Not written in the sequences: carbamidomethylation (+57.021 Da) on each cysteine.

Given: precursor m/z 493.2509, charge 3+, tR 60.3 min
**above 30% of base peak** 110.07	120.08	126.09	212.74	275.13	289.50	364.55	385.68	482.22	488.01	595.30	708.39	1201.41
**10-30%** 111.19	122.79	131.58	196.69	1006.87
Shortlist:
#1 [+42.0106]-AK[+42.0106]HHPDLIFCR, probability 0.90
Modifications: acetylation on the N-terminus and acetylation on K2
Intensity explained: 48%
Protein: PHD finger-like domain-containing protein 5A (Phf5a, P83870)
Location: 2-12
Stretches of unproven order: A1-D6, F9-R11
Ion assignments: 110.07 is imm(H), 120.08 is imm(F), 126.09 is imm(K(ac)-NH3), 385.68 is b6++, 482.22 is y3, 595.30 is y4, 708.39 is y5

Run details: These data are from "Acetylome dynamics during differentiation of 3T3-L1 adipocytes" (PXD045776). Material from Mus musculus was analysed. The proteins were cleaved with trypsin. What were the spectra measured on? Q Exactive HF.